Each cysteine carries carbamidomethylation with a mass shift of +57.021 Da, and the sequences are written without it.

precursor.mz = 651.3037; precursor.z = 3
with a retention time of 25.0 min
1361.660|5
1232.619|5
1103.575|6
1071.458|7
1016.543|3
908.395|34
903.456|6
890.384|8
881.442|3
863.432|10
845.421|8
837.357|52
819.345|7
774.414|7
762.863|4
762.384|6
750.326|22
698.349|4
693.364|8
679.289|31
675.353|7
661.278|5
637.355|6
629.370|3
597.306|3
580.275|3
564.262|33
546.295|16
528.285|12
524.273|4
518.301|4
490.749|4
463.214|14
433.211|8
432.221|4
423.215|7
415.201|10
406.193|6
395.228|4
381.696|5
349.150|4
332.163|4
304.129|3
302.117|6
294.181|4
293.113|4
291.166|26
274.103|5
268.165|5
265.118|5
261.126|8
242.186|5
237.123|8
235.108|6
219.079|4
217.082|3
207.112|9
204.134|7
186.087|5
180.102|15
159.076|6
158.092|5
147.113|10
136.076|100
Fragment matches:
immonium Y: 136.08
y1: 147.11
AS internal: 159.08
y2: 204.13
FS-28 internal: 207.11
DT internal: 217.08
M(ox)A internal: 219.08
FS internal: 235.11
TY-28 internal: 237.12
b2: 261.13
TY internal: 265.12
b3-64: 268.17
SAD internal: 274.10
y3: 291.17
b3: 332.16
y4: 406.19
b4-18: 415.20
b4: 433.21
y5: 463.21
a5: 518.30
b5-18: 528.29
b5: 546.30
y6: 564.26
y7-18: 661.28
b6-18: 675.35
y7: 679.29
b6: 693.36
y8: 750.33
b7-18: 762.38
y9-18: 819.35
y9: 837.36
b8-18: 863.43
b8: 881.44
y10-18: 890.38
y10: 908.40
y11: 1071.46
Putative peptide: LM(ox)ATLFSTYASADTGDSGK
Confidence in the match: high
Could also be: n/a
PTMs: oxidation on M2 | Molecular formula: C83H130N20O32S | Explained intensity: 78% | Cleavages seen: 16 of 18 | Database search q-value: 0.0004

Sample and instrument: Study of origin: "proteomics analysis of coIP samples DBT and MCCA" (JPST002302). Material from Mus musculus was analysed. Conditions of this sample: treatment: IgG control pull-down. Enzyme: trypsin. Measured on Q Exactive (HCD).